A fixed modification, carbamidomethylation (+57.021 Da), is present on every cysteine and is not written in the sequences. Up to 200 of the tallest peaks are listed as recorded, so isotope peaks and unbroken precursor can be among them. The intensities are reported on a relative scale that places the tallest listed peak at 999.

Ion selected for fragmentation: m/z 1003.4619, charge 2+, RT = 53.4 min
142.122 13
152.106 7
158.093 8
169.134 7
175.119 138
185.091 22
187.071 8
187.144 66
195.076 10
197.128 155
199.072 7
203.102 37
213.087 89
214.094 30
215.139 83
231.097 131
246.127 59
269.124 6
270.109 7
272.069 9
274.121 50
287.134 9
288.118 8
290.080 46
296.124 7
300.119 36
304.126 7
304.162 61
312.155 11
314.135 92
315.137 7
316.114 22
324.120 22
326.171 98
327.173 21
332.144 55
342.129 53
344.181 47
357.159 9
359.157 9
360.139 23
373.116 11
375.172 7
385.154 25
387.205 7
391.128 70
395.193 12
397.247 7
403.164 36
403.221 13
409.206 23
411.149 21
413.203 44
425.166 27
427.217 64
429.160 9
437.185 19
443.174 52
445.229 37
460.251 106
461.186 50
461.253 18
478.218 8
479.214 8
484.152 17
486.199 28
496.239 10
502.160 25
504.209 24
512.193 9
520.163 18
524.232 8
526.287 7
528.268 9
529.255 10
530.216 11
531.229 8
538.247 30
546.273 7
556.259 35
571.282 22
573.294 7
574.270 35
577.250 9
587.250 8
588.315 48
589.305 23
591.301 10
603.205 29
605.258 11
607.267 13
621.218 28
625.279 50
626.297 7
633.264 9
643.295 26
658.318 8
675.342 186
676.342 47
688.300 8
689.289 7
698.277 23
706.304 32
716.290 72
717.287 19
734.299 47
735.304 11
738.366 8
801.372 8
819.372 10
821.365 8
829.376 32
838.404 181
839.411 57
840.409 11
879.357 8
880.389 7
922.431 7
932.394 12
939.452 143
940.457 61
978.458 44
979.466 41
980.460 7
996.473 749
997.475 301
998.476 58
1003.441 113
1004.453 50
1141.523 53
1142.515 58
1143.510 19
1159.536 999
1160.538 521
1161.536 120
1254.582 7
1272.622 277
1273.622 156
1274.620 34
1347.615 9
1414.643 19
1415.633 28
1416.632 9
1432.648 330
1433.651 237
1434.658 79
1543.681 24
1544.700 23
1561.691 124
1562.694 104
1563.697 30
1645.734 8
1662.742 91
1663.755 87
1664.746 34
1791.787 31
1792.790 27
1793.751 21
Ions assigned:
158.093	y_1-NH3
175.119	y_1
187.144	a_2
197.128	b_2-H2O
203.102	internal-TE-CO
213.087	internal-TE-H2O
215.139	b_2
231.097	internal-TE
246.127	internal-CI-CO
272.069	internal-EC-H2O
274.121	internal-CI
287.134	y_2-NH3
290.080	internal-EC
304.162	y_2
314.135	internal-TET-H2O
315.137	internal-TET-H2O iso1
326.171	b_3-H2O
327.173	b_3-H2O iso1
332.144	internal-TET
342.129	internal-ETE-H2O
344.181	b_3
360.139	internal-ETE
373.116	internal-TEC-H2O
385.154	internal-ECI-H2O
391.128	internal-TEC
403.164	internal-ECI
427.217	b_4-H2O
437.185	internal-CIY
445.229	b_4
460.251	y_4
461.186	internal-TETE
461.253	y_4 iso1
504.209	internal-TECI
546.273	a_5
556.259	b_5-H2O
571.282	y_5-NH3
574.270	b_5
588.315	y_5
658.318	y_6-NH3
675.342	y_6
676.342	y_6 iso1
706.304	a_6
716.290	b_6-H2O
717.287	b_6-H2O iso1
734.299	b_6
735.304	b_6 iso1
829.376	b_7-H2O
838.404	y_7
839.411	y_7 iso1
840.409	y_7 iso2
922.431	y_8-NH3
939.452	y_8
940.457	y_8 iso1
978.458	y_9-H2O
979.466	y_9-H2O iso1
996.473	y_9
997.475	y_9 iso1
998.476	y_9 iso2
1141.523	y_10-H2O
1142.515	y_10-NH3
1143.510	y_10-NH3 iso1
1159.536	y_10
1160.538	y_10 iso1
1161.536	y_10 iso2
1272.622	y_11
1273.622	y_11 iso1
1274.620	y_11 iso2
1414.643	y_12-H2O
1415.633	y_12-NH3
1416.632	y_12-NH3 iso1
1432.648	y_12
1433.651	y_12 iso1
1434.658	y_12 iso2
1543.681	y_13-H2O
1561.691	y_13
1562.694	y_13 iso1
1563.697	y_13 iso2
1662.742	y_14
1663.755	y_14 iso1
1664.746	y_14 iso2
1791.787	y_15
1792.790	y_15 iso1
Candidate sequences:
1. ITETECIYGTYSQGVER | high, 99%
PTMs: only the fixed ones
Calculated mass: 2004.9099 Da
Precursor mass error: -0.3 ppm
Matched intensity: 86%
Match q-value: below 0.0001
Protein match: Lipoxygenase domain-containing protein (DPMN_013206, A0A9D4S276)
Location: 36-52
Species: Dreissena polymorpha

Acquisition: This one is from Dreissena polymorpha. Protein digestion was performed with trypsin. The peptides were measured on Q Exactive.